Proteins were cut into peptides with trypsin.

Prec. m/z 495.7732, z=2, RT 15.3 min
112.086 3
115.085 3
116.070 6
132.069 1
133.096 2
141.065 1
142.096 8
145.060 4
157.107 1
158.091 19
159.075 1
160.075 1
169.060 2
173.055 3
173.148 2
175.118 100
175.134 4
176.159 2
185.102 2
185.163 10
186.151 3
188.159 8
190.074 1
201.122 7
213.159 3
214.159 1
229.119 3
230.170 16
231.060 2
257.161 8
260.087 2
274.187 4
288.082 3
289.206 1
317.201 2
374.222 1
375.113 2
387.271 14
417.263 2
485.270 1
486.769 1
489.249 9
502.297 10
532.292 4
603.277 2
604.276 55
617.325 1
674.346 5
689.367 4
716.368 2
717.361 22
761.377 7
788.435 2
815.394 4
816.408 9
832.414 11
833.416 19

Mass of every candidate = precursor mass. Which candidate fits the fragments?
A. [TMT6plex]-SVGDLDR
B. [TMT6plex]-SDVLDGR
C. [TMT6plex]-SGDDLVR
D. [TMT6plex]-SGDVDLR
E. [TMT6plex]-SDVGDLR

C, sequence [TMT6plex]-SGDDLVR.

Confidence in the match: near certain
Explained peaks:
- y1, 175.118
- b4, 604.276
- b5, 717.361
- y1-NH3, 158.091
- cleaved tag, 230.170
- y3, 387.271
- internal LV-CO, 185.163
- y4, 502.297
- b3, 489.249
- y2-NH3, 257.161
- internal DL-CO, 201.122
- y6, 674.346
- internal GD-CO, 145.060
- a5, 689.367
- y2, 274.187
- internal DL, 229.119
- internal GD, 173.055
- internal LV, 213.159
- Imm-R-NH3, 112.086
- internal GDD, 288.082
- internal DD, 231.060
- b1, 317.201
- y1-H2O, 157.107
- b2, 374.222
- a1, 289.206
- parent-H2O++, 486.769
- y4-NH3, 485.270
- y5, 617.325